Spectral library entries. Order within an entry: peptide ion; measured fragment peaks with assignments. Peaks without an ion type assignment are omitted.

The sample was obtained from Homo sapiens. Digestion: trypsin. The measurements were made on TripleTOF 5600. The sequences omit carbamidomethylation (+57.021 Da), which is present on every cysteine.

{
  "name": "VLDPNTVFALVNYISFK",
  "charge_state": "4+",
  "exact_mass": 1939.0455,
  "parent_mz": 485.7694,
  "Mz": [120.078,129.104,136.075,185.165,213.156,294.184,328.193,332.195,381.209,622.331,640.320,739.402,754.385,771.397,870.465,886.484,939.502,940.477,957.506,983.567,1054.602,1070.586],
  "abundance": [55,24,24,42,67,20,24,18,100,67,85,32,20,42,94,20,21,18,20,92,36,18],
  "label": ["imm. F","y1-H2O","imm. Y","a2","b2","y2","b3","int(FAL)","y3","b6-H2O","b6","b7","y6-NH3","y6","y7","b8","b9-H2O","b9-NH3","b9","y8","y9","b10"]
}
Match confidence: secure, 99%